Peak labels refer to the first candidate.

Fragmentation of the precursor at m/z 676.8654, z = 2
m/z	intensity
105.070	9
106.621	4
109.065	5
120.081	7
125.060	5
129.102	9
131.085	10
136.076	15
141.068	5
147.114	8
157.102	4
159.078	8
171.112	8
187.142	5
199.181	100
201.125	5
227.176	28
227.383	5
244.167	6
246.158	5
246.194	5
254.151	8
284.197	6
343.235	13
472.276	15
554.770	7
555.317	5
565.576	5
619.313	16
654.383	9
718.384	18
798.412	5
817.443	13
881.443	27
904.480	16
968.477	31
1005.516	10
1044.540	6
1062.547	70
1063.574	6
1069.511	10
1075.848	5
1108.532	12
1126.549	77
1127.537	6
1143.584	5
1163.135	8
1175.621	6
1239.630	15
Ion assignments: none made
Top candidate: not identified
Measured neutral mass: 1351.716 Da

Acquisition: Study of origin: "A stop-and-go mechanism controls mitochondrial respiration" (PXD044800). Source species: Saccharomyces cerevisiae. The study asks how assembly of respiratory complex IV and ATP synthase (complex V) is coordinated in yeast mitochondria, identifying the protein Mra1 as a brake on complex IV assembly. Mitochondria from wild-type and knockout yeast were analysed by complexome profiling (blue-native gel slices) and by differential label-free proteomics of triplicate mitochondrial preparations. Sample conditions: material: mitochondria. Enzymatic digestion was performed using trypsin. The instrument used was Orbitrap Exploris 480.